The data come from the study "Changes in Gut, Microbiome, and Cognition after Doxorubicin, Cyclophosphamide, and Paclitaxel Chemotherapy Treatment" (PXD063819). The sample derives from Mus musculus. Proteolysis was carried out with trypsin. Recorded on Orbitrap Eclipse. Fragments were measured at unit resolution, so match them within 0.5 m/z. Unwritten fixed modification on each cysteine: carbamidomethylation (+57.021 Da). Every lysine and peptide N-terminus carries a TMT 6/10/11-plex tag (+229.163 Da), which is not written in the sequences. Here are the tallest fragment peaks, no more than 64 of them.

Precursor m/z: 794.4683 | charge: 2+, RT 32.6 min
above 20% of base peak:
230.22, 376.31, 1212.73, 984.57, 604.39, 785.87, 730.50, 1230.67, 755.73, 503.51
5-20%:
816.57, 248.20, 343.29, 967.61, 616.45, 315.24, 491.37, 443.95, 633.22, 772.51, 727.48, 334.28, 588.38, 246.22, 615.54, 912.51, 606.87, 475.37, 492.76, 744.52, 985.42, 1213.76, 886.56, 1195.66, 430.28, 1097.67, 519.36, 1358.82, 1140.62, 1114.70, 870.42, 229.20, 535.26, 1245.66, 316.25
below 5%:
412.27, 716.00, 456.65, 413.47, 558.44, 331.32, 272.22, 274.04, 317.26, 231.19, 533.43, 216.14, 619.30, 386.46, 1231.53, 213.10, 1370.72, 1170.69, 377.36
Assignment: LCLRPDIDK, almost certain, 99%
Share of listed intensity explained: 44% | Bond coverage: 7 of 8 | Protein match: 1-phosphatidylinositol 4,5-bisphosphate phosphodiesterase beta-3 (Plcb3, P51432) | Protein positions: 220-228
Assigned peaks:
| m/z | ion |
|---|---|
| 376.31 | y1 |
| 491.37 | y2 |
| 604.39 | y3 |
| 816.57 | y5 |
| 1245.66 | y8 |
| 343.29 | b1 |
| 503.51 | b2 |
| 616.45 | b3 |
| 772.51 | b4 |
| 984.57 | b6 |
| 1097.67 | b7 |
| 1212.73 | b8 |
| 967.61 | b6-NH3 |
| 1195.66 | b8-NH3 |
| 315.24 | a1 |
| 475.37 | a2 |
| 588.38 | a3 |
| 744.52 | a4 |
| 377.36 | y1+i |
| 985.42 | b6+i |
| 1213.76 | b8+i |